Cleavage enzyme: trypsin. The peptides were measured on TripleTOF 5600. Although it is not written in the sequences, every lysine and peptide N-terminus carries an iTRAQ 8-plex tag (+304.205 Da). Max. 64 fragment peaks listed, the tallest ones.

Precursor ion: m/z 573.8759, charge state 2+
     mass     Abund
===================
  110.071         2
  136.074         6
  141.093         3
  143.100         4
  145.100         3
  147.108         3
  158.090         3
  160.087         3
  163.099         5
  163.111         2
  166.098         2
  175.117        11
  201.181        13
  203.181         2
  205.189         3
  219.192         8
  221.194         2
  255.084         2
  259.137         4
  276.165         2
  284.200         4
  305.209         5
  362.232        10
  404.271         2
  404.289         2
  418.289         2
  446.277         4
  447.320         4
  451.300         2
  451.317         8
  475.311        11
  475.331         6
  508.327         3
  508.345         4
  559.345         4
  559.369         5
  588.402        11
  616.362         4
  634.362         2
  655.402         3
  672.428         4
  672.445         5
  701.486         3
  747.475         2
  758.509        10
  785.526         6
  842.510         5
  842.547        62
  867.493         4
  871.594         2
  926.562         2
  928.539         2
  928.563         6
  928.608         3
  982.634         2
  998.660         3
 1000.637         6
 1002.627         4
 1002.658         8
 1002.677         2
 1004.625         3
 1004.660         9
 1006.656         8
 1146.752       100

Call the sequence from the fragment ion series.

The precursor has m/z 573.8759 and charge 2+, which gives a neutral mass of 1145.737 Da.

y series from the C-terminal end, starting value H2O + H+ (19.018):
y1 175.117: +156.099 = R
y2 276.165: +101.048 = T
y4 446.277: +170.112 = a gap that fits A + V, or G + L/I (order open)
y6 672.445: +226.168 = possibly L/I + L/I
y7 785.526: +113.081 = L/I
The whole peptide (MH+) lies 361.22 above the last y ion, matching G with the terminal +304.21

b ladder as read from the N-terminus, with a proton (1.007) as the base:
b1 362.232: +361.225 = G with the terminal +304.21
b2 475.311: +113.079 = L/I
b3 588.402: +113.091 = L/I
b4 701.486: +113.084 = L/I
b5 758.509: +57.023 = G
b6 871.594: +113.085 = L/I
Last b -> MH+ - H2O (whole peptide): 257.14 = a gap that fits R + T (order open)

The matching sequence is GLIIGITR, which has a calculated mass of 1145.744 Da. The ladders do not distinguish L from I.

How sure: 99%
Annotation:
1146.752: precursor
475.311: b2
175.117: y1
588.402: b3
362.232: b1
758.509: b5
785.526: y7
672.445: y6
446.277: y4
259.137: y2-NH3
447.320: a2
158.090: y1-NH3
655.402: y6-NH3
701.486: b4
871.594: b6
276.165: y2